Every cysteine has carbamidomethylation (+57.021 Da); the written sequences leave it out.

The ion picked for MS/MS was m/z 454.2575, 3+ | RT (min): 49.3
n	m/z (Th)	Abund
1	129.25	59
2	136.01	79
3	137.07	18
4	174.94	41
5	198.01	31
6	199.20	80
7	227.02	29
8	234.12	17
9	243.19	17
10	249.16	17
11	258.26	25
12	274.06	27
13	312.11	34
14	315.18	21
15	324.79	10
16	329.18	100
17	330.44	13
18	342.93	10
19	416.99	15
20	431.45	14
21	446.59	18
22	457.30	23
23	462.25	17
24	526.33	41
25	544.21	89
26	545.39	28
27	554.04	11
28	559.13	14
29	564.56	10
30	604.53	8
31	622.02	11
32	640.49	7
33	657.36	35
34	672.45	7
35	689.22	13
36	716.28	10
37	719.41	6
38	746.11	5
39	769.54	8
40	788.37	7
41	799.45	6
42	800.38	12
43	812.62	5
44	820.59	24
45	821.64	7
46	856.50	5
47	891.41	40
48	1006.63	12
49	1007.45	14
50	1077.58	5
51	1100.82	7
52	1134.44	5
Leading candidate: LIQDAYLSKPGR
ID confidence: 99%
Matched intensity: 56%; Bond coverage: 9 of 11; Protein match: Plexin-A1b isoform X1 (plxna1b, A0AC58JRL3); Residues: 305-316; Organism: Danio rerio
Peak assignments: 136.01 is imm. Y; 174.94 is y1; 199.20 is a2; 227.02 is b2; 312.11 is y3-17; 329.18 is y3; 446.59 is y8^2+; 457.30 is y4; 544.21 is y5; 545.39 is y5 iso1; 657.36 is y6; 799.45 is b7-18; 820.59 is y7; 821.64 is y7 iso1; 891.41 is y8; 1006.63 is y9; 1134.44 is y10

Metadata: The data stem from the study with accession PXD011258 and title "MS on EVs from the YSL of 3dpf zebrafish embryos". Sample from Danio rerio. Digestion: trypsin. Run on LTQ Orbitrap, fragmented with HCD. Fragment tolerance: 0.5 m/z.